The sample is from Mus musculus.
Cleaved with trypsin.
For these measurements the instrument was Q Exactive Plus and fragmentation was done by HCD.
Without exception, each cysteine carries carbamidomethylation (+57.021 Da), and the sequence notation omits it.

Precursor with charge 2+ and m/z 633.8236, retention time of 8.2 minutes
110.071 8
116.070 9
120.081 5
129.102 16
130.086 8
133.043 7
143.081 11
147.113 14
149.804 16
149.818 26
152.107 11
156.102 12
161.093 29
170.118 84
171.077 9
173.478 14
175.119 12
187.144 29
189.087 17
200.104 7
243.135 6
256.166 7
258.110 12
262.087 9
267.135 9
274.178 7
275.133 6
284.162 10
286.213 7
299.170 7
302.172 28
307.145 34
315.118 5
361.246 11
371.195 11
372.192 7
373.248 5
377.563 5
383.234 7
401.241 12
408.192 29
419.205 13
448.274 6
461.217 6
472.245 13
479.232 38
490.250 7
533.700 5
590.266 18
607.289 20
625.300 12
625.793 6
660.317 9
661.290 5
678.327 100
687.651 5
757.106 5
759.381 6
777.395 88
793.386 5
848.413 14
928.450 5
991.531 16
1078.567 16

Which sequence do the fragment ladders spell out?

With a charge of 2+, the precursor at m/z 633.8236 amounts to 1265.633 Da as a neutral molecule.

y ladder, starting at 19.018 for water plus a proton, read from the C-terminus:
y1 147.113: +128.095 = K
y2 307.145: +160.032 = C(+57.02)
y3 408.192: +101.047 = T
y4 479.232: +71.040 = A
y5 607.289: +128.057 = Q
y6 678.327: +71.038 = A
y7 777.395: +99.068 = V
y ion 991.531: +214.136 = a gap that could be L/I + T
y ion 1078.567: +87.036 = S
Mass difference, last y ion to MH+: 188.07 = a gap that could be G + M, or S + T

The b series is read from the N-terminus and starts from a proton (1.007):
b2 189.087: +188.080 = a gap that could be G + M, or S + T
b ion 490.250: +301.163 = an unresolved gap

Partial sequence: [gap 188.080]S[gap 214.136]VAQATCK.

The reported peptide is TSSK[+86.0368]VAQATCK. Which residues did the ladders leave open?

188.080 = TS (calculated 188.080)
214.136 = K[+86.0368] (calculated 214.132)
Peptide mass: 1265.629 Da (calculated).

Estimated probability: 90%
Explained peaks:
m/z 129.102: y1-H2O
m/z 130.086: y1-NH3
m/z 133.043: immonium C(cam)
m/z 147.113: y1
m/z 161.093: a2
m/z 171.077: b2-H2O
m/z 189.087: b2
m/z 200.104: internal AQ
m/z 258.110: b3-H2O
m/z 262.087: internal TC
m/z 274.178: internal SK[+86.0368]-CO
m/z 284.162: internal SK[+86.0368]-H2O
m/z 302.172: internal SK[+86.0368]
m/z 307.145: y2
m/z 372.192: internal AQAT
m/z 401.241: internal SK[+86.0368]V
m/z 408.192: y3
m/z 461.217: y4-H2O
m/z 472.245: b4-H2O
m/z 479.232: y4
m/z 490.250: b4
m/z 590.266: y5-NH3
m/z 607.289: y5
m/z 660.317: y6-H2O
m/z 678.327: y6
m/z 759.381: y7-H2O
m/z 777.395: y7
m/z 991.531: y8
m/z 1078.567: y9